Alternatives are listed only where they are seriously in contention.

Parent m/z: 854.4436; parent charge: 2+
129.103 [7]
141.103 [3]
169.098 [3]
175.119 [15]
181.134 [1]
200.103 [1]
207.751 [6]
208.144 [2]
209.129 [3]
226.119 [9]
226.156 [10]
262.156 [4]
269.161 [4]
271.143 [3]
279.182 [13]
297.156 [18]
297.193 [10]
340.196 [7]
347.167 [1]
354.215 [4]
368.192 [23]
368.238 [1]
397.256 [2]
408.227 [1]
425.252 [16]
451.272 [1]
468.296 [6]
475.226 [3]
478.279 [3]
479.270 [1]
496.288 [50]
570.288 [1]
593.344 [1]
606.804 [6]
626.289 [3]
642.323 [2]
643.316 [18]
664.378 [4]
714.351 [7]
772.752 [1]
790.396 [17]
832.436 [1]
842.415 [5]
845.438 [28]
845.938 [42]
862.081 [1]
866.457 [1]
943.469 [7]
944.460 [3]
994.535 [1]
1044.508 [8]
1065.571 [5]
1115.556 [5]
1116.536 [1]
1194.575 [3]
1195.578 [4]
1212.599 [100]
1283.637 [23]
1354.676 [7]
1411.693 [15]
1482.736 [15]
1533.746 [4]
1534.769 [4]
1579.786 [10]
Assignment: KPAGAAPATTQAPAGAGDR
Estimated probability: 99%
Other possibilities: none
Modifications: none; Molecular formula: C71H118N24O25; Monoisotopic mass: 1706.8700 Da; Precursor error: +1.6 ppm; Share of listed intensity explained: 91%; Backbone bonds with an ion: 15 of 18; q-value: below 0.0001; Precursor neutral mass: 1706.873 Da
Fragment assignments: 1212.599: y13 | 496.288: b6 | 845.938: p-NH3(2+) | 845.438: p-H2O(2+) | 368.192: int. QAPA | 1283.637: y14 | 297.156: int. QAP | 643.316: y7 | 790.396: y18(2+) | 425.252: b5 | 1411.693: y16 | 175.119: y1 | 1482.736: y17 | 279.182: b3-H2O | 1579.786: y18 | 226.156: b2 | 297.193: b3 | 226.119: int. PAG | 1044.508: y11 | 714.351: y8 | 1354.676: y15 | 943.469: y10 | 468.296: a6 | 606.804: y13(2+) | 842.415: y9 | 1115.556: y12 | 1065.571: b12 | 354.215: b4 | 664.378: b8 | 1195.578: y13-NH3 | 478.279: b6-H2O | 209.129: b2-NH3 | 169.098: int. PA | 475.226: y5 | 271.143: int. AGAA | 141.103: int. PA-CO | 626.289: y7-NH3 | 642.323: y14(2+) | 397.256: a5 | 208.144: b2-H2O | 347.167: y3 | 994.535: b11 | 408.227: b5-NH3 | 200.103: int. QA | 570.288: int. PATTQA | 593.344: b7

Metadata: Organism of origin: Burkholderia sp. H5.7(2011). The sample: strain: SRS-46; genome: SAMN08567954; material: cells; treatment: untreated (no uranium); dose: 0 µM uranium; time: 1 day; medium: 4 M medium with 0.04% yeast extract. Enzymatic digestion was performed using trypsin. Measured on Q Exactive.